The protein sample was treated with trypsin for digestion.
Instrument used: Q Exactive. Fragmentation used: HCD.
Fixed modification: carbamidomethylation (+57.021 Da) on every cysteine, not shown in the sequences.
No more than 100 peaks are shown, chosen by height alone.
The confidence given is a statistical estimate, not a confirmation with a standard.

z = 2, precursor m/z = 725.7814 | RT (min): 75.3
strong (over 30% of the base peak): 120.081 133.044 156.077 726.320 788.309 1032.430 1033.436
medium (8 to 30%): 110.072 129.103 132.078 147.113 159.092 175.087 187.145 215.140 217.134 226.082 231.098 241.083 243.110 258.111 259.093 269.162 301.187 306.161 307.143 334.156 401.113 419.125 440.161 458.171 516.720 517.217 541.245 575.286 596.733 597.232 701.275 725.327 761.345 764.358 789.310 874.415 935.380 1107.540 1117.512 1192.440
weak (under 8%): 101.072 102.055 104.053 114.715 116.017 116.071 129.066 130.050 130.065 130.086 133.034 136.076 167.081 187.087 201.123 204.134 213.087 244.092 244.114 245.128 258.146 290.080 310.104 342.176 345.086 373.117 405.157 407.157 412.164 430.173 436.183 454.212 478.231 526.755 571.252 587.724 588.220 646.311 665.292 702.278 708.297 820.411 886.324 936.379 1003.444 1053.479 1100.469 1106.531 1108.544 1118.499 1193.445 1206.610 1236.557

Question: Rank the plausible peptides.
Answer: EECPFSCSFCK [99%]

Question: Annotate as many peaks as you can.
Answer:
* 102.06 = a1
* 120.08 = Imm-F
* 129.10 = y1-18
* 130.09 = y1-17
* 133.04 = Imm-C(cam)
* 147.11 = y1
* 231.10 = a2
* 241.08 = b2-18
* 259.09 = b2
* 307.14 = y2
* 401.11 = b3-18
* 405.16 = int(CPF)
* 419.13 = b3
* 454.21 = y3
* 516.72 = y8(2+)
* 517.22 = y8(2+) 13C
* 541.25 = y4
* 587.72 = y9-18(2+)
* 588.22 = y9-17(2+)
* 596.73 = y9(2+)
* 597.23 = y9(2+) 13C
* 701.28 = y5
* 702.28 = y5 13C
* 788.31 = y6
* 789.31 = y6 13C
* 935.38 = y7
* 936.38 = y7 13C
* 1032.43 = y8
* 1033.44 = y8 13C

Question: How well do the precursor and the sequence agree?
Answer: A theoretical m/z of 725.7754 puts the error at +8.2 ppm.

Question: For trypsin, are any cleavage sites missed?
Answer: No, none.

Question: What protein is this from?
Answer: ShKT domain-containing protein (NEMVEDRAFT_v1g240969, A7RVH8), residues 124 to 134.